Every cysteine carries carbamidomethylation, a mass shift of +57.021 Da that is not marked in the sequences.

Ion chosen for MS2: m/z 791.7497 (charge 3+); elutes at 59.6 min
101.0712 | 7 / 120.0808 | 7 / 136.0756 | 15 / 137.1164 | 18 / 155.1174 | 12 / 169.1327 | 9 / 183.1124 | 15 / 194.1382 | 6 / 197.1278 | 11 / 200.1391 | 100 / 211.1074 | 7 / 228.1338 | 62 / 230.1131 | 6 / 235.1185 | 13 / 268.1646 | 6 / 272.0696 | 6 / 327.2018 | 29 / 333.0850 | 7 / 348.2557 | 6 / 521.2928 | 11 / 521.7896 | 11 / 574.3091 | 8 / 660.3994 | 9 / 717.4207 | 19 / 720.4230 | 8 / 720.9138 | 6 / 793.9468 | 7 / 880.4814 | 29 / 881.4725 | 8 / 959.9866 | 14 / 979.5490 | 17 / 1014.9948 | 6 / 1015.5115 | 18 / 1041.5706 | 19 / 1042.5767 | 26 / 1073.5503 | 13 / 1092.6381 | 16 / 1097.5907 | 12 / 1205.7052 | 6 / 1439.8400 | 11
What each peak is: y3 +GK(+8.01)K(+8.01) = 348.2557, y7 = 660.3994, y8 +G = 717.4207, y9 +Y = 880.4814, y10 +V = 979.5490, y11 +L = 1092.6381, y12 +L = 1205.7052, y14 +PH = 1439.8400, y14++ = 720.4230, y15++ +F = 793.9468, y18++ +CGD = 959.9866, y20++ +VQ = 1073.5503, b2 +NL = 228.1338, b3 +V = 327.2018, y1-H2O = 137.1164, y19-NH3++ = 1015.5115, b2-NH3 = 211.1074, a2 = 200.1391, int GK(+8.01) = 194.1382, int PH = 235.1185, int CGD = 333.0850, immonium Q = 101.0712, immonium F = 120.0808, immonium Y = 136.0756
Top candidate: NLVQCGDFPHLLVYGPSGAGK(+8.01)K(+8.01) [99%]
Mods: a heavy SILAC label on K21 and a heavy SILAC label on K22 | Formula: C94[13C]12H165N25[15N]4O30S | Monoisotopic mass: 2372.2282 Da | Intensity explained: 72% | Cleavages seen: 12 of 21 | Protein match: Replication factor C subunit 3 (RFC3, P40938) | Position in protein: 28-49 | Measured neutral mass: 2372.227 Da

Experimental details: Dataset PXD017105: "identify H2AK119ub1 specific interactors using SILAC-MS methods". In terms of species, the sample is from Homo sapiens. Experimental condition: strain: HEK293T; material: nuclear extract pull-down; extract: mononucleosome pull-down, in-gel digest; bait: H2AK119ub1 mononucleosome and unmodified H2A mononucleosome mixed. Proteins were cut into peptides with trypsin. MS instrument: Q Exactive | fragmentation: HCD.